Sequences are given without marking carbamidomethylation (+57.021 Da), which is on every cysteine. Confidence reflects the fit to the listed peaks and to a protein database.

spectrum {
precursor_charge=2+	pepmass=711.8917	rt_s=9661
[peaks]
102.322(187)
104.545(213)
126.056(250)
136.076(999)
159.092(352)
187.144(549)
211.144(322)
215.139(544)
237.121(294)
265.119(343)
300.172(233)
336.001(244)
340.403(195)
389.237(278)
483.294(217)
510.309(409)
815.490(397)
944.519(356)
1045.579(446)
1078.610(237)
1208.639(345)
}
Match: ITYTEAIEILEK
Probability: 0.90
Theoretical neutral mass: 1421.7654 Da; Precursor mass error: +2.4 ppm; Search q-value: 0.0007; Precursor neutral mass: 1421.769 Da; Stretches of unproven order: I1-T2, A6-I9, L10-K12
Interpreted peaks:
389.24 → y3
815.49 → y7
944.52 → y8
1045.58 → y9
1208.64 → y10
215.14 → b2
187.14 → a2
237.12 → int. TY-CO
265.12 → int. TY
136.08 → imm(Y)

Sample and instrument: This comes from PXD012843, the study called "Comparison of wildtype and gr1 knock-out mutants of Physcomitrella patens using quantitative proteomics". Sample source (organism): Physcomitrium patens. Recorded for this sample: material: protonema; treatment: low light; mixed genotypes: wild type background (plastid roGFP2 sensor line) and gr1 knockout. The peptides come from proteins digested with trypsin. Fragmentation: HCD; instrument: Q Exactive.